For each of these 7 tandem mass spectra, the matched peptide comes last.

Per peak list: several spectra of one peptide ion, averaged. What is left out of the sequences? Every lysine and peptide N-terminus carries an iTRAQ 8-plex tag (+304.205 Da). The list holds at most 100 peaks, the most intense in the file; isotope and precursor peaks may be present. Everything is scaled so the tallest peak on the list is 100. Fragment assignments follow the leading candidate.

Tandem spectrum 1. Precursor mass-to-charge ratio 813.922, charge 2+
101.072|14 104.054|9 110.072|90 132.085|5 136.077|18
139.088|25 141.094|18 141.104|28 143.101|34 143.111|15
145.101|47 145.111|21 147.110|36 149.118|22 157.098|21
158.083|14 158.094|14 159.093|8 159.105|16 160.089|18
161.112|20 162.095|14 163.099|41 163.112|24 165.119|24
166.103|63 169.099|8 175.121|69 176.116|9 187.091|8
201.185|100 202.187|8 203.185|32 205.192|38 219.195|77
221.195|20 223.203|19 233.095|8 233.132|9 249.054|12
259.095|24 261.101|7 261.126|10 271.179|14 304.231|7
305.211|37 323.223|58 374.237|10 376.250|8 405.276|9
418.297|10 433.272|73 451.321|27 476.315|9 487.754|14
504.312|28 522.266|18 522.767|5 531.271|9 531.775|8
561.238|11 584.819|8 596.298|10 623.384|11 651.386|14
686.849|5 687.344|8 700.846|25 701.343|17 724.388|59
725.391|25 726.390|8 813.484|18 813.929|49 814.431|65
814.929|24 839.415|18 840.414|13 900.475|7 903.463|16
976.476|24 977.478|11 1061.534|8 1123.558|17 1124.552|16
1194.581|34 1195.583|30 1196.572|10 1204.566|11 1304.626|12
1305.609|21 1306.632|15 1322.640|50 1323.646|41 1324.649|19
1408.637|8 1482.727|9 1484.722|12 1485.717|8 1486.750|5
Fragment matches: 101.072 imm(Q); 104.054 imm(M); 110.072 imm(H); 158.094 y1-NH3; 175.121 y1; 271.179 y2-NH3; 305.211 cleaved tag; 405.276 a1; 433.272 b1; 476.315 a2; 487.754 b6++; 504.312 b2; 522.266 b7-H2O++; 522.767 b7-H2O++ 13C; 531.271 b7++; 531.775 b7++ 13C; 596.298 b8-NH3++; 623.384 a3; 651.386 b3; 724.388 y6; 725.391 y6 13C; 726.390 y6 13C2; 813.929 parent++; 814.431 parent++ 13C; 814.929 parent++ 13C2; 839.415 y7; 840.414 y7 13C; 903.463 b5; 976.476 y8; 977.478 y8 13C; 1061.534 b7; 1123.558 y9; 1124.552 y9 13C; 1194.581 y10; 1195.583 y10 13C; 1196.572 y10 13C2; 1322.640 b9-NH3; 1323.646 b9-NH3 13C; 1324.649 b9-NH3 13C2
Top hit: QAFHDASFMLR (confident)
Mods: only the fixed ones
Elemental formula: C66[13C]7H111N20[15N]O19S
Calculated monoisotopic mass: 1625.8291 Da
Bond coverage: 8 of 10
Stretches of unproven order: F8-L10

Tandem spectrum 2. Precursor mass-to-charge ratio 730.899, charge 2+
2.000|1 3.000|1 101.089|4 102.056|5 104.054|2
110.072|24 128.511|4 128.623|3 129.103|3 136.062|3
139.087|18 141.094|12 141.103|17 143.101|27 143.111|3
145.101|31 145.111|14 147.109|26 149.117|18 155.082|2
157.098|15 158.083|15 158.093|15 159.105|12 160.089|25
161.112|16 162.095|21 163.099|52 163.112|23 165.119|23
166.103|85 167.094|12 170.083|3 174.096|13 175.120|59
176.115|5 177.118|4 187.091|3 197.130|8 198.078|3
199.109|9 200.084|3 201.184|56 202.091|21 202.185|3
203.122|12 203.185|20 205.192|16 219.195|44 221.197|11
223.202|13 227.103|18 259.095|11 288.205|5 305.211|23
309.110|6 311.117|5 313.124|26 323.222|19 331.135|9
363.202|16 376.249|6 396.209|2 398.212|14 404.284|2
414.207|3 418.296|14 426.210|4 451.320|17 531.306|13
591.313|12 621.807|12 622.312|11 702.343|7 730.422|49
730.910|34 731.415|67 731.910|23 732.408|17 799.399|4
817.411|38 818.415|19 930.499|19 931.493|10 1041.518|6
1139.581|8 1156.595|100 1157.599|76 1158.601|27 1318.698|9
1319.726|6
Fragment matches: 102.056 imm(E); 158.093 y1-NH3; 175.120 y1; 305.211 cleaved tag; 363.202 y3; 531.306 b2; 591.313 y5; 702.343 y6-H2O; 730.910 parent++; 799.399 y7-H2O; 817.411 y7; 818.415 y7 13C; 930.499 y8; 931.493 y8 13C
Top hit: PELPEVETSR (fairly confident)
Mods: only the fixed ones
Elemental formula: C56[13C]7H105N16[15N]O22
Calculated monoisotopic mass: 1459.7825 Da
Bond coverage: 5 of 9
Stretches of unproven order: P1-E2, P4-E5, V6-E7, T8-S9

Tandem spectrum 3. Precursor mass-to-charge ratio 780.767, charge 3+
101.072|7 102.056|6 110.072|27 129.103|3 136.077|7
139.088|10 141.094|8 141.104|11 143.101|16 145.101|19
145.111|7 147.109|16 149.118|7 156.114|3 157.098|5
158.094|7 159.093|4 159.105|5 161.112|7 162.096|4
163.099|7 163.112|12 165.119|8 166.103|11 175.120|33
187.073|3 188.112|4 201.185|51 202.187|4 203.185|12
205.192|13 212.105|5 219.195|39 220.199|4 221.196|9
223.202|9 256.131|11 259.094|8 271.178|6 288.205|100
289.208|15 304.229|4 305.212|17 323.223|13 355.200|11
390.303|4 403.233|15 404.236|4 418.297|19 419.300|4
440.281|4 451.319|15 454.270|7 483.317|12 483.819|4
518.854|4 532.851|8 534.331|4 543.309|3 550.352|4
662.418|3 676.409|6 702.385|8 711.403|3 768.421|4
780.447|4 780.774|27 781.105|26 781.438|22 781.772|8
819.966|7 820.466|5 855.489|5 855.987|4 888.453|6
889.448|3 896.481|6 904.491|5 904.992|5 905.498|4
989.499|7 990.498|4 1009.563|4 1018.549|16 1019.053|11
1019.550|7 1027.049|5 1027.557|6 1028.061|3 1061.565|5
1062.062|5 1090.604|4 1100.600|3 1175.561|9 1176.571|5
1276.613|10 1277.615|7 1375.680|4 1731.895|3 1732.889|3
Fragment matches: 102.056 imm(E); 158.094 y1-NH3; 175.120 y1; 271.178 y2-NH3; 288.205 y2; 289.208 y2 13C; 305.212 cleaved tag; 390.303 a1; 403.233 y3; 404.236 y3 13C; 418.297 b1; 419.300 b1 13C; 483.317 b3++; 483.819 b3++ 13C; 532.851 b4++; 676.409 b7++; 702.385 y6; 780.774 parent+++; 781.105 parent+++ 13C; 781.438 parent+++ 13C2; 781.772 parent+++ 13C3; 819.966 b10++; 820.466 b10++ 13C; 855.489 b11++; 855.987 b11++ 13C; 888.453 y8; 889.448 y8 13C; 904.491 y14++; 904.992 y14++ 13C; 905.498 y14++ 13C2; 989.499 y9; 990.498 y9 13C; 1018.549 b14-NH3++; 1019.053 b14-NH3++ 13C; 1019.550 b14-NH3++ 13C2; 1027.049 b14++; 1027.557 b14++ 13C; 1028.061 b14++ 13C2; 1175.561 y11; 1176.571 y11 13C; 1276.613 y12; 1277.615 y12 13C; 1375.680 y13
Top hit: LDKVTGETGEAIDDLR (confident)
Mods: only the fixed ones
Elemental formula: C86[13C]14H170N26[15N]2O35
Calculated monoisotopic mass: 2339.2794 Da
Bond coverage: 12 of 15
Stretches of unproven order: G6-E7, G9-E10, I12-D13

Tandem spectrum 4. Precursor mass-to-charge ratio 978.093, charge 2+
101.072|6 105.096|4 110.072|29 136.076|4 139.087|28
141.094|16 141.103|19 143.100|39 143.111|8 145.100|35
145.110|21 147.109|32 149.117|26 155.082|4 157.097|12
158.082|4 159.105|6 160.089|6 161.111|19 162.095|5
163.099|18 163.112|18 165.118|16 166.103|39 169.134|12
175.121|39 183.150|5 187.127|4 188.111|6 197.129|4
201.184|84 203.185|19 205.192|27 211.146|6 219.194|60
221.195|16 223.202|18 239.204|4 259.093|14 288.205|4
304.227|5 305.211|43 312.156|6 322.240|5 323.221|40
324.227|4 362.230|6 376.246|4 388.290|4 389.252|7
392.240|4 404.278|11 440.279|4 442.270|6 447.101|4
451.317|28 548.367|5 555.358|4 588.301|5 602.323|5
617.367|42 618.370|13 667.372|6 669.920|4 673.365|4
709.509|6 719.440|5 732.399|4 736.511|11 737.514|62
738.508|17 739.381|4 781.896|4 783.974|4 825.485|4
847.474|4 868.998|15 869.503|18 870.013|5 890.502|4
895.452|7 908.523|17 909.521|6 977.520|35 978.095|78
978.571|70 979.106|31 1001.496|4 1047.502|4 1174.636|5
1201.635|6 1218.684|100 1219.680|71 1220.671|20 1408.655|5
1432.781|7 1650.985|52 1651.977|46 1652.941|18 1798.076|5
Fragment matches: 136.076 imm(Y); 175.121 y1; 288.205 y2; 305.211 cleaved tag; 324.227 internal-PII; 389.252 y3; 602.323 internal-PIIYD; 617.367 y5; 618.370 y5 13C; 669.920 b6++; 709.509 a1; 719.440 b7++; 732.399 y6; 737.514 b1; 738.508 b1 13C; 783.974 b8++; 825.485 b9-H2O++; 895.452 y7; 978.095 parent++; 1201.635 y10-NH3; 1218.684 y10; 1219.680 y10 13C; 1220.671 y10 13C2; 1650.985 b9-NH3; 1651.977 b9-NH3 13C
Top hit: KPIIYDVETLR (confident)
Mods: only the fixed ones
Elemental formula: C76[13C]14H151N21[15N]2O24
Calculated monoisotopic mass: 1954.1713 Da
Bond coverage: 8 of 10
Stretches of unproven order: P2-I4

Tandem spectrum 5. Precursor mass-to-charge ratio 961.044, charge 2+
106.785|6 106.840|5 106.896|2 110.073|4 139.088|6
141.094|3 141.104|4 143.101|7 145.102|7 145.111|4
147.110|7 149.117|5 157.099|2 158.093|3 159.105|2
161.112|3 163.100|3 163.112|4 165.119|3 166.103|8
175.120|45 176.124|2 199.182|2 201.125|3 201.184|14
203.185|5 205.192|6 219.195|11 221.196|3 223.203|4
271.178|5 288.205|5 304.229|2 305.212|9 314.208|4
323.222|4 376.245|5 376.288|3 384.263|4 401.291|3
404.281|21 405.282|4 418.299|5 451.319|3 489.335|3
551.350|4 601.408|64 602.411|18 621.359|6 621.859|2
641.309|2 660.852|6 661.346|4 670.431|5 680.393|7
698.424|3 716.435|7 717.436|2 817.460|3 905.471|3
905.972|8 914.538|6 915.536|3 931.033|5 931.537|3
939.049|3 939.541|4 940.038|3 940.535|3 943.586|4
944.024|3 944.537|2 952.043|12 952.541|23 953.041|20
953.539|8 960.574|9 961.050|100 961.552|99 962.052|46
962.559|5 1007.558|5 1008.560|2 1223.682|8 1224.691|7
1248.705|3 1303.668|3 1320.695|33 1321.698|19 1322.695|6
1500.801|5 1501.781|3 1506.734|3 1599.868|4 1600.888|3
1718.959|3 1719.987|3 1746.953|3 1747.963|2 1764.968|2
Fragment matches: 158.093 y1-NH3; 175.120 y1; 176.124 y1 13C; 201.125 internal-SI; 271.178 y2-NH3; 288.205 y2; 305.212 cleaved tag; 314.208 internal-SIL; 376.288 a1; 384.263 y3-NH3; 401.291 y3; 404.281 b1; 405.282 b1 13C; 551.350 b2; 601.408 y5; 602.411 y5 13C; 621.359 y11++; 621.859 y11++ 13C; 660.852 b9++; 661.346 b9++ 13C; 680.393 b3; 698.424 y6-H2O; 716.435 y6; 717.436 y6 13C; 914.538 y8; 915.536 y8 13C; 952.043 parent-H2O++; 952.541 parent-NH3++; 953.041 parent-NH3++ 13C; 953.539 parent-NH3++ 13C2; 961.050 parent++; 961.552 parent++ 13C; 962.052 parent++ 13C2; 962.559 parent++ 13C3; 1007.558 b6; 1008.560 b6 13C; 1223.682 y11-H2O; 1224.691 y11-H2O 13C; 1303.668 b9-NH3; 1320.695 b9; 1321.698 b9 13C; 1322.695 b9 13C2; 1500.801 y13-NH3; 1501.781 y13-NH3 13C
Top hit: VFEGNRPTN(+0.98)SILLR (confident)
Mods: deamidation on N9
Elemental formula: C78[13C]7H141N24[15N]O25
Calculated monoisotopic mass: 1920.0736 Da
Bond coverage: 9 of 13
Stretches of unproven order: G4-R6, P7-T8, S10-I11

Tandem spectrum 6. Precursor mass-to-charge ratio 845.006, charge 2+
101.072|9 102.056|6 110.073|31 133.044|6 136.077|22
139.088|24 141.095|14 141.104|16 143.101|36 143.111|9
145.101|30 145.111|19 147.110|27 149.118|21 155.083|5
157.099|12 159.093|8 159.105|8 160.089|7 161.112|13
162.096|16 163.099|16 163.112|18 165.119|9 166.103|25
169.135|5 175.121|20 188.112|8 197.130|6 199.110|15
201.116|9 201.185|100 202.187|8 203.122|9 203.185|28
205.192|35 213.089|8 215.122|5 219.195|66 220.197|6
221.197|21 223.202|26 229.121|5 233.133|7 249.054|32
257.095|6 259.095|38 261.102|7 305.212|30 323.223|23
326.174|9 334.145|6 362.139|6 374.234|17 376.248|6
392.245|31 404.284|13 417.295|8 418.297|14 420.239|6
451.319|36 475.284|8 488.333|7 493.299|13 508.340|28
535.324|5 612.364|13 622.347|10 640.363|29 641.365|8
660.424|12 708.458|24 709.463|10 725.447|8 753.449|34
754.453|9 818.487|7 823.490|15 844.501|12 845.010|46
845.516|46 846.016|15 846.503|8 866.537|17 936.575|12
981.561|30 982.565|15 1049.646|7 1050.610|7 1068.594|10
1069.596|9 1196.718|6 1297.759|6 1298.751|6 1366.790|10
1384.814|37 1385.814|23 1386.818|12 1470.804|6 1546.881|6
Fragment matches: 305.212 cleaved tag; 392.245 b1; 451.319 y1; 475.284 b2-H2O; 493.299 b2; 508.340 y2; 612.364 a3; 622.347 b3-H2O; 640.363 b3; 641.365 b3 13C; 708.458 y4; 709.463 y4 13C; 725.447 a4; 753.449 b4; 754.453 b4 13C; 823.490 y5; 845.010 parent++; 845.516 parent++ 13C; 846.016 parent++ 13C2; 846.503 parent++ 13C3; 866.537 b5; 936.575 y6; 981.561 b6; 982.565 b6 13C; 1049.646 y7; 1068.594 b7; 1069.596 b7 13C; 1196.718 y8; 1297.759 y9; 1298.751 y9 13C
Top hit: STFLLDSLGK (confident)
Mods: only the fixed ones
Elemental formula: C63[13C]14H129N17[15N]2O22
Calculated monoisotopic mass: 1687.9970 Da
Bond coverage: 9 of 9
Stretches of unproven order: none

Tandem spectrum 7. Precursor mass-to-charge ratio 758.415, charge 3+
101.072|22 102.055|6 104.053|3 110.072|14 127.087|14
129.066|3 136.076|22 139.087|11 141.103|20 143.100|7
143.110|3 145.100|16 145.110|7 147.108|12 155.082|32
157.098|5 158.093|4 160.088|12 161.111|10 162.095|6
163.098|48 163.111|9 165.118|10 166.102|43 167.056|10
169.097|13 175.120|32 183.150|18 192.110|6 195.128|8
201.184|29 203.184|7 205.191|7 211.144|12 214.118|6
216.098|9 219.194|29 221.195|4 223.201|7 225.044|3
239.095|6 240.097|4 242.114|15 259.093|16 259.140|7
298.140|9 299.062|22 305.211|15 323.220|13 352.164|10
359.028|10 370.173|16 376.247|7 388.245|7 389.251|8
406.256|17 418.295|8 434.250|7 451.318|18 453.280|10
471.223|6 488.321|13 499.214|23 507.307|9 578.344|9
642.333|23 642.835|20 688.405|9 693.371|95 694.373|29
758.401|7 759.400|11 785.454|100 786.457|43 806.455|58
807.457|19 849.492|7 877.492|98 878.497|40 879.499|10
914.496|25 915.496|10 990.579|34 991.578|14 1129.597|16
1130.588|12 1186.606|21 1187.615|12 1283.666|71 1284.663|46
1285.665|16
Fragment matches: 101.072 imm(Q); 102.055 imm(E); 127.087 internal-PG-CO; 141.103 internal-PA-CO; 155.082 internal-PG; 158.093 y1-NH3; 169.097 internal-PA; 175.120 y1; 183.150 internal-LP-CO; 195.128 y3++; 211.144 internal-LP; 216.098 internal-SQ; 242.114 internal-PGS; 298.140 internal-EPA; 305.211 cleaved tag; 370.173 internal-PGSQ; 389.251 y3; 406.256 b1; 488.321 y4; 499.214 internal-PGSQE; 507.307 b2; 578.344 b3; 642.333 y12++; 642.835 y12++ 13C; 688.405 y6; 693.371 b4; 694.373 b4 13C; 785.454 y7; 786.457 y7 13C; 806.455 b5; 807.457 b5 13C; 849.492 a6; 877.492 b6; 878.497 b6 13C; 879.499 b6 13C2; 914.496 y8; 915.496 y8 13C; 990.579 b7; 991.578 b7 13C; 1129.597 y10; 1130.588 y10 13C; 1186.606 y11; 1187.615 y11 13C; 1283.666 y12; 1284.663 y12 13C; 1285.665 y12 13C2
Top hit: TTADLALPGSQEPAEVTLR (confident)
Mods: only the fixed ones
Elemental formula: C91[13C]7H165N26[15N]O34
Calculated monoisotopic mass: 2272.2217 Da
Bond coverage: 15 of 18
Stretches of unproven order: S10-Q11, A14-E15, T17-L18

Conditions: The sample was sourced from Escherichia coli. Fragmentation: HCD.